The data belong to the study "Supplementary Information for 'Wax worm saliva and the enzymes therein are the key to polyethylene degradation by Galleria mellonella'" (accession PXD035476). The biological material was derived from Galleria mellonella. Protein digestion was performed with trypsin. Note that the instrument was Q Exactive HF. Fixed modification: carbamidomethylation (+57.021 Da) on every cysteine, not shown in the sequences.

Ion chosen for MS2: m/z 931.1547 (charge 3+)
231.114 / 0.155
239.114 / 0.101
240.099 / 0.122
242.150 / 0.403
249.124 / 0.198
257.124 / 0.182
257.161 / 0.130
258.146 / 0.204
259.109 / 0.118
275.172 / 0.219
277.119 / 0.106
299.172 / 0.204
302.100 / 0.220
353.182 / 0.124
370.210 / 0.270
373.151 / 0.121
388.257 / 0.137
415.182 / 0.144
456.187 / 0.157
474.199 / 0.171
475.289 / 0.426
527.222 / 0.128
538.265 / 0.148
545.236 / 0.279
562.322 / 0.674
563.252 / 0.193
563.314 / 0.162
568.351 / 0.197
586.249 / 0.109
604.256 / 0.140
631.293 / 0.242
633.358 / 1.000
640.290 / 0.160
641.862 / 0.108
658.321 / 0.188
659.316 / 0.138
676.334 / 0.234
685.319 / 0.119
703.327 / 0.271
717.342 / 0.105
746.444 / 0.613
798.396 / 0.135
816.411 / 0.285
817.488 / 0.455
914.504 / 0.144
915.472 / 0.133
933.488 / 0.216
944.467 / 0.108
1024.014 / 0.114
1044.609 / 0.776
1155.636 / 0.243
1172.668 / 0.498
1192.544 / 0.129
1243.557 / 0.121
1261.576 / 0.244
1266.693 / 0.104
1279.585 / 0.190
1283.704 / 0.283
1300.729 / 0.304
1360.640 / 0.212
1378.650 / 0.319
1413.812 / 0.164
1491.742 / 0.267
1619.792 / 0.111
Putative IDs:
- EFNTALKEGSDSVLQQLNALASSLQK, probability 99%
Chemical formula: C120H199N33O43
Theoretical neutral mass: 2790.4400 Da
Intensity explained: 74%
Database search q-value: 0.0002
Measured neutral mass: 2790.442 Da
Order taken from the database: E1-F2, N3-A5, K7-D11, L17-N18, Q25-K26
Fragment ions: 275.172 = y2 +QK, 388.257 = y3 +L, 475.289 = y4 +S, 562.322 = y5 +S, 633.358 = y6 +A, 746.444 = y7 +L, 817.488 = y8 +A, 1044.609 = y10 +LN, 1172.668 = y11 +Q, 1300.729 = y12 +Q, 1413.812 = y13 +L, 277.119 = b2 +EF, 563.252 = b5 +NTA, 676.334 = b6 +L, 1192.544 = b11, 1279.585 = b12 +S, 640.290 = b12++, 1378.650 = b13 +V, 1491.742 = b14 +L, 1619.792 = b15 +Q, 257.161 = y2-H2O, 258.146 = y2-NH3, 914.504 = y9-NH3, 1155.636 = y11-NH3, 1283.704 = y12-NH3, 641.862 = y12-H2O++, 259.109 = b2-H2O, 373.151 = b3-H2O, 474.199 = b4-H2O, 545.236 = b5-H2O, 658.321 = b6-H2O, 1261.576 = b12-H2O, 631.293 = b12-H2O++, 1360.640 = b13-H2O, 249.124 = a2, 242.150 = internal LQ, 257.124 = internal QQ, 299.172 = internal LNA, 370.210 = internal LQQ